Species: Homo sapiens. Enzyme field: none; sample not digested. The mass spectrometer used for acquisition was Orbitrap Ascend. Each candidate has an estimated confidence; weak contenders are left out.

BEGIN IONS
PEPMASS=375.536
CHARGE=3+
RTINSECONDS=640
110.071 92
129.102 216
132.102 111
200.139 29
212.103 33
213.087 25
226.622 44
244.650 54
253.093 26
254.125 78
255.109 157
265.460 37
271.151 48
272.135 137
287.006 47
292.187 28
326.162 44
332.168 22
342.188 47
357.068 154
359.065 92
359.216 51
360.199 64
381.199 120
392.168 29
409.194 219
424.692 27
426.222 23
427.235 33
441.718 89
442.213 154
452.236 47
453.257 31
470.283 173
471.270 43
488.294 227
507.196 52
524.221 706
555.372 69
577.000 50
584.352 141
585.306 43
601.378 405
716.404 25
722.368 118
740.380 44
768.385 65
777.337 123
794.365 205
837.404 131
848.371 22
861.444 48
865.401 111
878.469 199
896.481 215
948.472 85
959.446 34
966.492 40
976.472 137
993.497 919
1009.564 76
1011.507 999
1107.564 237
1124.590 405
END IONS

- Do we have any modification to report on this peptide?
  No, none.

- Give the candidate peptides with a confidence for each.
  - DRHDNRAKL | confident, 99%

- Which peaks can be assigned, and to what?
  110.071 → immonium H
132.102 → y1
200.139 → internal-AK
253.093 → internal-HD
254.125 → b2-H2O
255.109 → b2-NH3
271.151 → internal-NR
272.135 → b2
342.188 → internal-NRA
381.199 → a3
392.168 → b3-NH3
409.194 → b3
424.692 → b7-NH3++
427.235 → y7++
470.283 → internal-NRAK
507.196 → b4-NH3
524.221 → b4
584.352 → y5-NH3
601.378 → y5
716.404 → y6
777.337 → b6-NH3
794.365 → b6
837.404 → a7
848.371 → b7-NH3
865.401 → b7
976.472 → b8-NH3
993.497 → b8
1009.564 → y8
1124.590 → precursor

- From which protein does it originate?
  Protein EFR3 homolog A (EFR3A, Q14156), residues 488 to 496.

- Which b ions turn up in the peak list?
  b2, b3, b4, b6, b7 and b8.

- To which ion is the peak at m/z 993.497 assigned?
  m/z 993.497 represents b8, namely the first 8 residues (DRHDNRAK), charge 1+.